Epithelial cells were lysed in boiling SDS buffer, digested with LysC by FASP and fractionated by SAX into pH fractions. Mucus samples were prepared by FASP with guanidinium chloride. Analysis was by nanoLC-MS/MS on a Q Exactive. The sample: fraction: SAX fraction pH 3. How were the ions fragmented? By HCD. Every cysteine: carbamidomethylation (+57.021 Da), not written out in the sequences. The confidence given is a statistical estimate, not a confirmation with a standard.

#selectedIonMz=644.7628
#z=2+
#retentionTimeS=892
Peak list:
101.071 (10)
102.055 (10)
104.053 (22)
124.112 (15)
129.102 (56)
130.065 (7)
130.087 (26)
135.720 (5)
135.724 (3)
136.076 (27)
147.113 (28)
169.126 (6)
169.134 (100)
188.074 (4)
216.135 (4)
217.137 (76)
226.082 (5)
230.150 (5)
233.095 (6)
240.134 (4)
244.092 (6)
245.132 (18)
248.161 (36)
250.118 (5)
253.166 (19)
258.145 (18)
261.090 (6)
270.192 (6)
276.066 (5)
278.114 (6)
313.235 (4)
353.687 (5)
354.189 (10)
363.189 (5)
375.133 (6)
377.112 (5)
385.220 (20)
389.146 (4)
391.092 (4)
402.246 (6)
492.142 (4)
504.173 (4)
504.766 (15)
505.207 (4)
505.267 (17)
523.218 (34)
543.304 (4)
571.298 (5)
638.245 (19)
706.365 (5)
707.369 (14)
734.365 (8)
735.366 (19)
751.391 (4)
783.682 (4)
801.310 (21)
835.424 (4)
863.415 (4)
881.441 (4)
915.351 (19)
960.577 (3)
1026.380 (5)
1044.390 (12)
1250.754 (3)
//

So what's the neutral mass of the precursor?
The expression (m/z − 1.00728) × 2 evaluates to 1287.511 Da.

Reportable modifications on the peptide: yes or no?
None to report.

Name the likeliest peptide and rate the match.
IMENYDCDTK - secure, 99%

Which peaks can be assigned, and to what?
102.055  Imm-E
104.053  Imm-M
129.102  y1-H2O
130.087  y1-NH3
136.076  Imm-Y
147.113  y1
217.137  a2
226.082  internal-EN-H2O
230.150  y2-H2O
233.095  internal-ME-CO
244.092  internal-EN
245.132  b2
248.161  y2
250.118  internal-NY-CO
261.090  internal-ME
276.066  internal-DC
278.114  internal-NY
363.189  y3
375.133  internal-MEN
377.112  internal-CDT
391.092  internal-DCD
492.142  internal-DCDT
505.207  y4-H2O
523.218  y4
638.245  y5
801.310  y6
915.351  y7
1026.380  y8-H2O
1044.390  y8